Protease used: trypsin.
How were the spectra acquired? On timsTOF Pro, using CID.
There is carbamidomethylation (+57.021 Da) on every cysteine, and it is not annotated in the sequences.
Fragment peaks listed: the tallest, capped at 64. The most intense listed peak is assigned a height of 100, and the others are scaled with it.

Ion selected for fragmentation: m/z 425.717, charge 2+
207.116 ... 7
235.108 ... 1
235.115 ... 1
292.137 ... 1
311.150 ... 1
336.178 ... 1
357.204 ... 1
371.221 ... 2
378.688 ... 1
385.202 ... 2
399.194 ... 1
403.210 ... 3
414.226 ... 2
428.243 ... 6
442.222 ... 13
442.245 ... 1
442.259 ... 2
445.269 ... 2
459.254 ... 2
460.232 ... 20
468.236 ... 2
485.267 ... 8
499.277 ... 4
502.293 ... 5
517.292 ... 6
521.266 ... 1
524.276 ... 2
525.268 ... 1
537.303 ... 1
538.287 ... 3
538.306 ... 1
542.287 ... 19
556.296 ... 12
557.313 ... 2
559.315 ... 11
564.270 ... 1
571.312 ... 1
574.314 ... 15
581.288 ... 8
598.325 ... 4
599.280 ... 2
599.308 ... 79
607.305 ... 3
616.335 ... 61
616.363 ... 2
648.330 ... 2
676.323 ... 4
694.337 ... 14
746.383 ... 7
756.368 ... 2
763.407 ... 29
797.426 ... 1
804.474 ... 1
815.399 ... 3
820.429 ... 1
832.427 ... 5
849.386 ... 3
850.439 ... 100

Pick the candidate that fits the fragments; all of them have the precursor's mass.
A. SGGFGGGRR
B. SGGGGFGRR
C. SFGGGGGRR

C, that is, SFGGGGGRR.

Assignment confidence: almost certain, 99%
Peak annotations: a2 207.12, b2 235.11, b3 292.14, y3-NH3 371.22, y4-NH3 428.24, y4 445.27, y5-NH3 485.27, y5 502.29, y6-NH3 542.29, y6 559.32, y7-NH3 599.31, y7 616.34, a8 648.33, b8 676.32, y8-NH3 746.38, y8 763.41, p 850.44